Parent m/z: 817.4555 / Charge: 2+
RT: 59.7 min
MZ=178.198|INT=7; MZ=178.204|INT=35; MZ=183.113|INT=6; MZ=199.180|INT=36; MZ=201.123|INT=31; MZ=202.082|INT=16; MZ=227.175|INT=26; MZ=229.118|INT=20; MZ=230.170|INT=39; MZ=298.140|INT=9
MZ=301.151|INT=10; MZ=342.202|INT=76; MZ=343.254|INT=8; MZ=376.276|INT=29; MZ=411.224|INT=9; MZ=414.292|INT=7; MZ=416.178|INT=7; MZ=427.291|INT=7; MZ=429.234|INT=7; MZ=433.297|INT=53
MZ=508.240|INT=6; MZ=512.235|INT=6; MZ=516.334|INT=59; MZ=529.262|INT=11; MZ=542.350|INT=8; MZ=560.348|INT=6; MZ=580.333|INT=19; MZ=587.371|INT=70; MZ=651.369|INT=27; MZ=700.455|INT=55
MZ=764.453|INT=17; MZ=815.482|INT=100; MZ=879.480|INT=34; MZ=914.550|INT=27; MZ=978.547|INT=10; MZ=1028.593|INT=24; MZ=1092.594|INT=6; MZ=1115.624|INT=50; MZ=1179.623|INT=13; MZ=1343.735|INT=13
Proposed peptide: ILDISNVDLAM[Oxidation]GK[TMT6plex] - 0.99
Modified residues: oxidation on M11 and a TMT 6/10/11-plex tag on K13; Formula: C68[13C]4H125N16[15N]O23S; Precursor error: +0.3 ppm; Share of listed intensity explained: 81%; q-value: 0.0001; Source protein: Mitochondrial import inner membrane translocase subunit TIM44 (Timm44, O35857); Measured neutral mass: 1632.896 Da
Matched peaks:
199.180	a2
227.175	b2
230.170	intact tag
301.151	int SNV
342.202	b3
376.276	y1
416.178	int SNVD
429.234	int LDIS
433.297	y2
516.334	y3-CH4SO
580.333	y3
587.371	y4-CH4SO
651.369	y4
700.455	y5-CH4SO
764.453	y5
815.482	y6-CH4SO
879.480	y6
914.550	y7-CH4SO
978.547	y7
1028.593	y8-CH4SO
1092.594	y8
1115.624	y9-CH4SO
1179.623	y9
1343.735	y11-CH4SO

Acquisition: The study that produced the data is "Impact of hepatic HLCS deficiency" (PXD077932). Species: Mus musculus. Digestion: trypsin. How were the spectra acquired? On Orbitrap Fusion Lumos, using HCD.